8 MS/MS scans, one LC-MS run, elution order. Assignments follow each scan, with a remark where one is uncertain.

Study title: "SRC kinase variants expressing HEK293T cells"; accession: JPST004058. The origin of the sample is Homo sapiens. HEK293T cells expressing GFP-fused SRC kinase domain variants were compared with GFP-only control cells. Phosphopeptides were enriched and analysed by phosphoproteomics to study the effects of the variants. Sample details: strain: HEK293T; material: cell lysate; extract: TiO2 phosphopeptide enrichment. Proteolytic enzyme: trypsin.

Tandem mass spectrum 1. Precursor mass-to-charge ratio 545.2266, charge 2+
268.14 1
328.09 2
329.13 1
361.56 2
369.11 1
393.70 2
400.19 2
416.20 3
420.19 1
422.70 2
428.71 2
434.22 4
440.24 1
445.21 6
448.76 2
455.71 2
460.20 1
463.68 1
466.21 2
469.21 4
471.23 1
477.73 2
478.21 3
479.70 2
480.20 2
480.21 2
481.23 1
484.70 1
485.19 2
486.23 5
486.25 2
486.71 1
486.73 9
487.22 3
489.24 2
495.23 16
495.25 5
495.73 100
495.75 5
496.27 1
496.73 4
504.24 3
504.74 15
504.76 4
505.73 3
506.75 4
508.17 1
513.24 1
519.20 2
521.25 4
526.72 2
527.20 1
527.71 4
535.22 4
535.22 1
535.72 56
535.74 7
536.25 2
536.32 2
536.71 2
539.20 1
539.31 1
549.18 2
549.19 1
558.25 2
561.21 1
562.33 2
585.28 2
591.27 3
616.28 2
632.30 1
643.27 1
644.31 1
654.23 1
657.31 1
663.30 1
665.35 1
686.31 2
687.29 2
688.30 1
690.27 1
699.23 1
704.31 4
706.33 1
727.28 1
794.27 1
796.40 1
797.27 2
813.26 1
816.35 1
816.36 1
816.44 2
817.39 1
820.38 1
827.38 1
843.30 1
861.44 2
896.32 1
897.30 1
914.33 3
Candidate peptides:
1) ERNS[+79.9663]SGMAR as its M+2 isotope - low
Labelled peaks: 495.73 p-H3PO4²⁺+i | 535.72 p-H2O²⁺+i | 495.23 p-H3PO4²⁺ | 469.21 b(4)-H3PO4 | 521.25 y(5) | 434.22 y(4) | 535.22 p-H2O²⁺ | 704.31 y(7)-H3PO4 | 480.20 y(8)²⁺+i | 549.18 b(4)-H2O | 400.19 b(3) | 479.70 y(8)²⁺ | 654.23 b(5) | 268.14 b(2)-H2O

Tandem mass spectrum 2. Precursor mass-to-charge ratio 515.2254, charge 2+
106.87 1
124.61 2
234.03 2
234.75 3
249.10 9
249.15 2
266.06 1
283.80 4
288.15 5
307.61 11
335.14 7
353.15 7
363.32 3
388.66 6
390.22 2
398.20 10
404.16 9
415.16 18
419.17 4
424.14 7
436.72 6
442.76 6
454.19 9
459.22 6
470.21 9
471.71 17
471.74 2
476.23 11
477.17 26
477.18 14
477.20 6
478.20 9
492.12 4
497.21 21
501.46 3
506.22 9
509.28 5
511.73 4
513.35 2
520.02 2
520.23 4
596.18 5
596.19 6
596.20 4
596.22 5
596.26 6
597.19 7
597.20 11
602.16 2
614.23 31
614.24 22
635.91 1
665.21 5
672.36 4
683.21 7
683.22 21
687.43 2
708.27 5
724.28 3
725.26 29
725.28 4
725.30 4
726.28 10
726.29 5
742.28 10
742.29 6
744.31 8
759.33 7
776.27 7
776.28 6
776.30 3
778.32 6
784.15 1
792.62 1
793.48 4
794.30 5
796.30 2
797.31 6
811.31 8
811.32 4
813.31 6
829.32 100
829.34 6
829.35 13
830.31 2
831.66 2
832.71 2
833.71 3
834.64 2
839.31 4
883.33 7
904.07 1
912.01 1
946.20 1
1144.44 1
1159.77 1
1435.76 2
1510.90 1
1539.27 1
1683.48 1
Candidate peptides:
1) SISQHY[+79.9663]SK - high
Mods: phosphorylation on Y6 | Calculated mass: 1028.4328 Da | Error: +3.3 ppm | Species: Homo sapiens
Labelled peaks: 829.32 y(6) | 614.23 y(4) | 725.26 y(5)-NH3 | 415.16 y(6)²⁺ | 471.71 y(7)²⁺ | 477.18 y(3) | 597.20 y(4)-NH3 | 307.61 y(4)²⁺ | 398.20 b(4)-H2O | 506.22 p-H2O²⁺ | 883.33 b(7) | 353.15 SQH internal | 742.29 y(5) | 596.19 SQHY[+79.9663] internal | 596.22 y(4)-H2O | 288.15 b(3) | 811.32 y(6)-H2O | 724.28 y(5)-H2O | 796.30 b(6)

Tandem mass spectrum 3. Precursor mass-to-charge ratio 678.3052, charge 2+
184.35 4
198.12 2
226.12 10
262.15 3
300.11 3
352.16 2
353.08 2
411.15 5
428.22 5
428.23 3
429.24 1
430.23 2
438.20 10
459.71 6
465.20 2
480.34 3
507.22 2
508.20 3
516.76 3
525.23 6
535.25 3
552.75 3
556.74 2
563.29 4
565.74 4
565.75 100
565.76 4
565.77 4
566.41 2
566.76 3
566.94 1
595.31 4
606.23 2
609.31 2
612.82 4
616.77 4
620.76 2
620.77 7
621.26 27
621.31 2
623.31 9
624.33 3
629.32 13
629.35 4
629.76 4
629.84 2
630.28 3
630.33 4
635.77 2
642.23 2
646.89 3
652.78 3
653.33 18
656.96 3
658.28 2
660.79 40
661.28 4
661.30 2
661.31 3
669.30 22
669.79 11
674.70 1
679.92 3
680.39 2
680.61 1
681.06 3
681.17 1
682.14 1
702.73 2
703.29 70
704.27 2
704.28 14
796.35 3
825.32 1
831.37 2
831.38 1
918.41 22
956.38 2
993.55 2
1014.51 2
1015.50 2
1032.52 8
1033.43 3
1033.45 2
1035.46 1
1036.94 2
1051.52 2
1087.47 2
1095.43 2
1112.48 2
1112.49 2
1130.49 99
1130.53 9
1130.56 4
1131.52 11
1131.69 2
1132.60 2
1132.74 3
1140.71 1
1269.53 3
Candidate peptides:
1) PQPDSKPTY[+79.9663]SR - fairly high
Mods: phosphorylation on Y9 | Calculated mass: 1354.5918 Da | Error: +2.9 ppm | Species: Homo sapiens
Labelled peaks: 565.75 y(9)²⁺ | 1130.49 y(9) | 703.29 y(5) | 621.26 y(10)-NH3²⁺ | 669.30 p-H2O²⁺ | 918.41 y(7) | 653.33 b(6) | 629.32 p-H3PO4²⁺ | 669.79 p-NH3²⁺ | 438.20 b(4) | 226.12 b(2) | 620.77 y(10)-H2O²⁺ | 459.71 y(7)²⁺ | 525.23 b(5) | 508.20 b(5)-NH3 | 1033.43 y(8) | 507.22 b(5)-H2O | 556.74 y(9)-H2O²⁺ | 1112.48 y(9)-H2O | 606.23 y(4) | 198.12 a(2) | 831.37 y(6)

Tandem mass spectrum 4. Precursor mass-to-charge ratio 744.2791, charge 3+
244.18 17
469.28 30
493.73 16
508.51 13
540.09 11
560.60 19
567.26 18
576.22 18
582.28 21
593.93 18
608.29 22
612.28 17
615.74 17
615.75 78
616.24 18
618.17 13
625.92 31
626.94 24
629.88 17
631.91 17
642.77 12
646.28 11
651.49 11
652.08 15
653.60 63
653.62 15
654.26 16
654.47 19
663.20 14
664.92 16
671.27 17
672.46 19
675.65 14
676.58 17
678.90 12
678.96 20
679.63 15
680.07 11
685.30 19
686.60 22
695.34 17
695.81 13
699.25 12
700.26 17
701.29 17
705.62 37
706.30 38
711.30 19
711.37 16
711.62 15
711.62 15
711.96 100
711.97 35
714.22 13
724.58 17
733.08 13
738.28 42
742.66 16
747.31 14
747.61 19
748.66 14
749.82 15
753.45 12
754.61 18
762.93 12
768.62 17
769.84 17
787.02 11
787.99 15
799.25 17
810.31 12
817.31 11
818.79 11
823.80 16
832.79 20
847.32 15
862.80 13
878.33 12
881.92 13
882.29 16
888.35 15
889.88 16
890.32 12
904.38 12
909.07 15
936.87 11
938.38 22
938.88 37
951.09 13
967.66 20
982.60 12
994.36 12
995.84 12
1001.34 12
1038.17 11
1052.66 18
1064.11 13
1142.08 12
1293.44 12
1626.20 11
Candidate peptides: no peptide assigned

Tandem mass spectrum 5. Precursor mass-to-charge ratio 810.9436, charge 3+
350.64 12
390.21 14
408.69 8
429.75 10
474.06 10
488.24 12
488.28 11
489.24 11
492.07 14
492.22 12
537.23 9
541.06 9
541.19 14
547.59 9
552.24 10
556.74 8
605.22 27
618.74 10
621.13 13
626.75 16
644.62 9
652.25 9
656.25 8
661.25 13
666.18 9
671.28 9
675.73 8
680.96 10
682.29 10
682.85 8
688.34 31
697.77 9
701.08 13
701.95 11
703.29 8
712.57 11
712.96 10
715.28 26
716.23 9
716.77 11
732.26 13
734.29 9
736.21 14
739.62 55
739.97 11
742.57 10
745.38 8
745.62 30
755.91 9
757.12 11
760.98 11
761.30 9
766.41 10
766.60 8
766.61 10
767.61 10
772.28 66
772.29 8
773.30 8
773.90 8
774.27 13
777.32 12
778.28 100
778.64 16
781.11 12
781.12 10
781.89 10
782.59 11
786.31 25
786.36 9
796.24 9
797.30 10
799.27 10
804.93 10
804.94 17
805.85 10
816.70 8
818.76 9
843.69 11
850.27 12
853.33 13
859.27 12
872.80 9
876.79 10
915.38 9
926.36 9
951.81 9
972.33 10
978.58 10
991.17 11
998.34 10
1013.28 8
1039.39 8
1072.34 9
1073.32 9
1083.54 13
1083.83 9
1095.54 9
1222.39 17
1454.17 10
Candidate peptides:
1) HLDGEEDGS[+79.9663]SDQS[+79.9663]QAS[+79.9663]GTTGGR - very low
2) HLDGEEDGS[+79.9663]SDQS[+79.9663]QASGT[+79.9663]TGGR - very low
3) HLDGEEDGSS[+79.9663]DQS[+79.9663]QAS[+79.9663]GTTGGR - very low
4) HLDGEEDGSS[+79.9663]DQS[+79.9663]QASGT[+79.9663]TGGR - very low
These differ only in where the modification sits.
Labelled peaks (top candidate): 778.28 p-H3PO4³⁺ | 688.34 y(8)-H3PO4 | 605.22 y(11)²⁺ | 715.28 y(7) | 786.31 y(8) | 804.94 p-H2O³⁺ | 1222.39 b(11) | 626.75 b(12)-H3PO4²⁺ | 390.21 y(4) | 541.19 y(10)²⁺ | 853.33 b(8) | 774.27 b(14)-H3PO4²⁺ | 850.27 b(15)-NH3²⁺ | 552.24 b(5) | 972.33 b(18)-H3PO4²⁺ | 675.73 b(12)²⁺

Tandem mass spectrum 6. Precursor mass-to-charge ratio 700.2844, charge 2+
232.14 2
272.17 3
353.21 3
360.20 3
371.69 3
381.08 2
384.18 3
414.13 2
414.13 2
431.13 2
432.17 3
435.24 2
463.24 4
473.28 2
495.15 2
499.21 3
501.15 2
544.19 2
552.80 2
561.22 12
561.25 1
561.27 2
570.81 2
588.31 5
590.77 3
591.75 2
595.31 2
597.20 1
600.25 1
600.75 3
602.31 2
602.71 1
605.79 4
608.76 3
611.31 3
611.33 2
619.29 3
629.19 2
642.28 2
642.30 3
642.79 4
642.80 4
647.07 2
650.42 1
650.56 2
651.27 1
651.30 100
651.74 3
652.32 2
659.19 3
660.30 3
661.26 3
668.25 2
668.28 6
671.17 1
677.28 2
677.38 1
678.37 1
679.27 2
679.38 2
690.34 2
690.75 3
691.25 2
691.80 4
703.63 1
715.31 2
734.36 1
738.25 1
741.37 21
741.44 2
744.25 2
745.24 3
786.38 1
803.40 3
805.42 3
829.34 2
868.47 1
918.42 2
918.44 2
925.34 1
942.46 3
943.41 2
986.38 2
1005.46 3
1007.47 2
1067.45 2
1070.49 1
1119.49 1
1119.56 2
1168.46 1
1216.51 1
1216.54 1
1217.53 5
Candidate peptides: unknown

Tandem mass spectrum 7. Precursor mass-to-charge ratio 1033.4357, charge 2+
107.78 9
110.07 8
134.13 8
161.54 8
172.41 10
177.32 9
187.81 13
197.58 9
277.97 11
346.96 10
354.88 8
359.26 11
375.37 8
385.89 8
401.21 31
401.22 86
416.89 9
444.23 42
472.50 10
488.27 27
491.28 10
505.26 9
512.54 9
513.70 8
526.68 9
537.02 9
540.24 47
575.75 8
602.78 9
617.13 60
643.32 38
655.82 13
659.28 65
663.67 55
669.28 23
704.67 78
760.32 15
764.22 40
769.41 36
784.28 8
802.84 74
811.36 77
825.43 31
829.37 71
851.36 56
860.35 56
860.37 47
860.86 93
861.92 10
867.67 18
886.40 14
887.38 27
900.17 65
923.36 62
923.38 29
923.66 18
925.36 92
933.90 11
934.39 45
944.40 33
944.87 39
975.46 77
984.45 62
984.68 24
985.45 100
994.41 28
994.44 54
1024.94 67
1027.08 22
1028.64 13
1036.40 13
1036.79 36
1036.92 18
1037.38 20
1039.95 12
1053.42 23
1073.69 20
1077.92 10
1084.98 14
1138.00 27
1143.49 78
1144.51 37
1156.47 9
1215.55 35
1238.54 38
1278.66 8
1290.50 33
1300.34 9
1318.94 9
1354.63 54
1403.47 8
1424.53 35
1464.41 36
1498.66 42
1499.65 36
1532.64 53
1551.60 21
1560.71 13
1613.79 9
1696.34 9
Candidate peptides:
1) AGAFPAAGDAGEGAPGGGSS[+79.9663]PER - medium
2) AGAFPAAGDAGEGAPGGGS[+79.9663]SPER - very low
These differ only in where the modification sits.
Species: Homo sapiens
Labelled peaks (top candidate): 925.36 y(20)-NH3²⁺ | 1143.49 b(14) | 811.36 b(10)-H2O | 829.37 b(10) | 923.36 y(9) | 984.45 p-H3PO4²⁺ | 851.36 y(19)-H2O²⁺ | 860.35 y(19)²⁺ | 1498.66 b(19) | 444.23 b(5) | 643.32 b(8) | 1290.50 y(14)-H2O | 401.21 y(3) | 994.41 y(10) | 1551.60 y(17) | 886.40 b(11) | 933.90 y(20)²⁺

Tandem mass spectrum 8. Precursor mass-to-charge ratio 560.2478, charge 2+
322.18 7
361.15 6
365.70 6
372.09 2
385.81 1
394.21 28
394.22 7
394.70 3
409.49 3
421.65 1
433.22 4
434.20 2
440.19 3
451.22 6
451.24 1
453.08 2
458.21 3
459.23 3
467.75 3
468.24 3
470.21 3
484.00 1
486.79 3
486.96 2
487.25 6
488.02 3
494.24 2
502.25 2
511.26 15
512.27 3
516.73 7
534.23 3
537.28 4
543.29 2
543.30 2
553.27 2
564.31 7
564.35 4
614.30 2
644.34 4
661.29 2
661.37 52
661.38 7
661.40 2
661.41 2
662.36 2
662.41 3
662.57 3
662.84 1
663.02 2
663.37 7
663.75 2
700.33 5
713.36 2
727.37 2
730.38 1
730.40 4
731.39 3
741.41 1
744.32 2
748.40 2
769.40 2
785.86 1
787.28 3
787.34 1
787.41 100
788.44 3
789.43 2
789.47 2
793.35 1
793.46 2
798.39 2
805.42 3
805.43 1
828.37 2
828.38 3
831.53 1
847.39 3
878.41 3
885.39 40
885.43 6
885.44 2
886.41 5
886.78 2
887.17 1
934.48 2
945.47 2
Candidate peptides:
1) SFGS[+79.9663]PLEFR - high
Mods: phosphorylation on S4 | Calculated mass: 1118.4798 Da | Error: +1.1 ppm | Species: Homo sapiens
Labelled peaks: 787.41 y(7)-H3PO4 | 661.37 y(5) | 885.39 y(7) | 394.21 y(7)-H3PO4²⁺ | 511.26 p-H3PO4²⁺ | 516.73 y(8)²⁺ | 322.18 y(2) | 564.31 y(4) | 365.70 y(6)-H3PO4²⁺ | 361.15 b(4)-H3PO4 | 451.22 y(3) | 700.33 b(7)-H3PO4 | 644.34 y(5)-NH3 | 433.22 y(3)-H2O | 467.75 y(8)-H3PO4²⁺ | 458.21 b(5)-H3PO4 | 847.39 b(8)-H3PO4 | 828.37 y(6) | 372.09 FGS[+79.9663] internal | 934.48 y(8)-H3PO4 | 434.20 y(3)-NH3 | 730.38 y(6)-H3PO4